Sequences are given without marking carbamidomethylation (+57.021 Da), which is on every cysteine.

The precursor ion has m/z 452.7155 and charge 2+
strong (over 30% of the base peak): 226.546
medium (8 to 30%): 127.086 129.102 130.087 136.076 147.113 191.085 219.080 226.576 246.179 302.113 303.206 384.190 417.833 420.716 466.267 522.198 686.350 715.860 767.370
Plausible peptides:
1. M[Oxidation]AGYYGVK (confidence 99%)
Modified residues: oxidation on M1; Chemical formula: C41H61N9O12S; Theoretical neutral mass: 903.4160 Da; Share of listed intensity explained: 45%; Backbone bonds with an ion: 5 of 7; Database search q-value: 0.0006; Source protein: BMP family ABC transporter substrate-binding protein (CBS1_08005, A0ABX5QT34); Taxon: Fervidobacterium changbaicum; Precursor neutral mass: 903.416 Da; Termini: one end was not made by the enzyme; Stretches of unproven order: M1-A2, G3-Y4
Explained peaks:
y1-H2O 129.102
y1-NH3 130.087
imm(Y) 136.076
y1 147.113
a2 191.085
b2 219.080
y2 246.179
y3 303.206
prec-CH4SO^2+ 420.716
y4 466.267
y6 686.350

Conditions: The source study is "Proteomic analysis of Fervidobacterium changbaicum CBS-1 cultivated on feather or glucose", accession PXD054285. Species: Fervidobacterium changbaicum. The peptides result from digestion with trypsin. Acquisition instrument: Orbitrap Exploris 480.